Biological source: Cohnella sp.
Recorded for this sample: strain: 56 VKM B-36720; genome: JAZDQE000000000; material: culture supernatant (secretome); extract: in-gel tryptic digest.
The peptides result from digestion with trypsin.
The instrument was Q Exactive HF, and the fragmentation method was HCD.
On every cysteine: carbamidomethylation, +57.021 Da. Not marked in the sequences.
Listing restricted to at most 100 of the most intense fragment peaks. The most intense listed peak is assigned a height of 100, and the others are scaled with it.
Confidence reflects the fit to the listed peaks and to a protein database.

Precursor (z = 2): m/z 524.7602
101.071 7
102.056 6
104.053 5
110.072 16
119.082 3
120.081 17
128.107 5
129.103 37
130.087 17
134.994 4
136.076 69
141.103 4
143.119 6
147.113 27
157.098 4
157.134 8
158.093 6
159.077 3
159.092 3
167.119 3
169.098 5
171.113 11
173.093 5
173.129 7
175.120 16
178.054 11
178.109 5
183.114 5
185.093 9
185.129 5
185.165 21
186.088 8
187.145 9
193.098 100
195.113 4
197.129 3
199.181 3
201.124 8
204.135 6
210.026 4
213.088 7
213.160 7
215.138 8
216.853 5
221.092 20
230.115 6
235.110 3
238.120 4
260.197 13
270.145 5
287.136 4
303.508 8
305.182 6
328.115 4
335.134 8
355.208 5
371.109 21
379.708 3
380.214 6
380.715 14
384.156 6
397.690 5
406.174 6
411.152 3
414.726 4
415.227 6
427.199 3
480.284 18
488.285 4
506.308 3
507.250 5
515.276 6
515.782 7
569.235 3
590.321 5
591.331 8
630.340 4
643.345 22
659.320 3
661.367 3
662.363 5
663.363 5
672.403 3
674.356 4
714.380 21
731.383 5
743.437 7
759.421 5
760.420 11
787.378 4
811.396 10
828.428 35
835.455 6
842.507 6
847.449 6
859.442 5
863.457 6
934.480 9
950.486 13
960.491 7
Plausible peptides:
- GYNAYGYLK [confident]
Mods: none
Calculated monoisotopic mass: 1047.5025 Da
Precursor mass error: +3.1 ppm
Matched intensity: 43%
Bonds covered: 6 of 8
Precursor neutral mass: 1047.506 Da
Order not shown by the fragments: G1-Y2, G6-Y7
Peak identities: y1-H2O = 129.103 | y1-NH3 = 130.087 | immonium Y = 136.076 | y1 = 147.113 | a2 = 193.098 | b2 = 221.092 | y2 = 260.197 | b3 = 335.134 | int(YGY) = 384.156 | b4 = 406.174 | y4 = 480.284 | b5 = 569.235 | y5 = 643.345 | y6 = 714.380 | y7-NH3 = 811.396 | y7 = 828.428